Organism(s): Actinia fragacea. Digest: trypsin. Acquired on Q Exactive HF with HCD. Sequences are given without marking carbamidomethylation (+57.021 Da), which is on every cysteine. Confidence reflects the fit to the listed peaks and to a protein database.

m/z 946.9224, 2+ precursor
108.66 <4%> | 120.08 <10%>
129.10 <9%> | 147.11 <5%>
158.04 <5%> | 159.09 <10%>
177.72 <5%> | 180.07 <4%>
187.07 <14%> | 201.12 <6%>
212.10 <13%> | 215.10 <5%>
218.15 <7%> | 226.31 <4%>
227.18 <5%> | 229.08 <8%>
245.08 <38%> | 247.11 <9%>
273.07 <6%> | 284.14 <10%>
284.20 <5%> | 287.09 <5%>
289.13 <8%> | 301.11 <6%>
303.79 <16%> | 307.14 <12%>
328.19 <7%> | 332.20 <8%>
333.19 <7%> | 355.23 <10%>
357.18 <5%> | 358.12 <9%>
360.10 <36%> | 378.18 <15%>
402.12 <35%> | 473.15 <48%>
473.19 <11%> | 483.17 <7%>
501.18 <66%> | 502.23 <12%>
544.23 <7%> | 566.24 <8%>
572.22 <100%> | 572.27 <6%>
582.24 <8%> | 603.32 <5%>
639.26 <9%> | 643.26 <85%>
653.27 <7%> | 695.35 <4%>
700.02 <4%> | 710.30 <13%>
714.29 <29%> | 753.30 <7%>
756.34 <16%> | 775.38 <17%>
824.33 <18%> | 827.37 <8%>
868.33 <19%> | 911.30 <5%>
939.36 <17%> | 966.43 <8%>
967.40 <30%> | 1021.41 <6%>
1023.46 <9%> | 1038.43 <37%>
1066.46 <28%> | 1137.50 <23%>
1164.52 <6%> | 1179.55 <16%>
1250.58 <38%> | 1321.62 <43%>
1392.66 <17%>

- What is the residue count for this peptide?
  The peptide is 18 residues long.

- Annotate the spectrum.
  y1 +K	147.11
y2 +C	307.14
y5 +SGM	582.24
y6 +G	639.26
y7 +N	753.30
y8 +D	868.33
y9 +V	967.40
y10 +V	1066.46
y11 +L	1179.55
y12 +A	1250.58
y13 +A	1321.62
b2 +[Acetyl]-AD	229.08
b3 +E	358.12
b4 +D	473.15
b5 +V	572.22
b6 +A	643.26
b7 +A	714.29
b8 +L	827.37
y1-H2O	129.10
y2-H2O	289.13
a5	544.23
internal DV	215.10
internal DE	245.08
internal ALV	284.20
internal VAAL	355.23
internal DVAA	357.18
internal DED	360.10

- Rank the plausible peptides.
  [Acetyl]-ADEDVAALVVDNGSGMCK
P(correct): 0.99

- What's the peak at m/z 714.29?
  Ion: b7. m/z: 714.29. Corresponds to the first 7 residues (ADEDVAA), charge 1+.